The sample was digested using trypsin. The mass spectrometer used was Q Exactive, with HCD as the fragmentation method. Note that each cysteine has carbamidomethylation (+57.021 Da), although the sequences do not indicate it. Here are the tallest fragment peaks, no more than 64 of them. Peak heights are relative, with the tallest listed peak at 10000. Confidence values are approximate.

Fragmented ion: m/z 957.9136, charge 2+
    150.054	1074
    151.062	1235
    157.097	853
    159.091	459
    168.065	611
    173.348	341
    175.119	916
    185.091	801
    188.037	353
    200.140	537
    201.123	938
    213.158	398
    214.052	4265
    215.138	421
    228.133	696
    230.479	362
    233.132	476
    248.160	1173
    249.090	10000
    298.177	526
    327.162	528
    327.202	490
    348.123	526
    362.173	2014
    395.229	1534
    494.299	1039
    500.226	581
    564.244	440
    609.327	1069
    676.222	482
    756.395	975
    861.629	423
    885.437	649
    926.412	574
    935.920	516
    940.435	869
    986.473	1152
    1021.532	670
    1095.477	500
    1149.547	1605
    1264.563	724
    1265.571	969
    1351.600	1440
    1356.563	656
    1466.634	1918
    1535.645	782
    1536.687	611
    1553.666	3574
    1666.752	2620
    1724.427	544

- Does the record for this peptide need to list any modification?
  Yes. The peptide carries the following: oxidation on M2.

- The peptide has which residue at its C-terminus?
  Lysine, written K.

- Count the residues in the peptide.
  Residues: 16.

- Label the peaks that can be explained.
  248.16  y(2)
395.23  y(3)
494.30  y(4)
609.33  y(5)
756.40  y(6)
885.44  y(7)
986.47  y(8)
1149.55  y(9)
1264.56  y(10)
1351.60  y(11)
1466.63  y(12)
1553.67  y(13)
1666.75  y(14)
249.09  b(2)
362.17  b(3)
1535.65  y(13)-18
185.09  b(2)-64
298.18  b(3)-64
201.12  internal IS
1265.57  y(10) isotope

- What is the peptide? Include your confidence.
  TM[Oxidation]ISDSDYTEFDVFTK - 0.90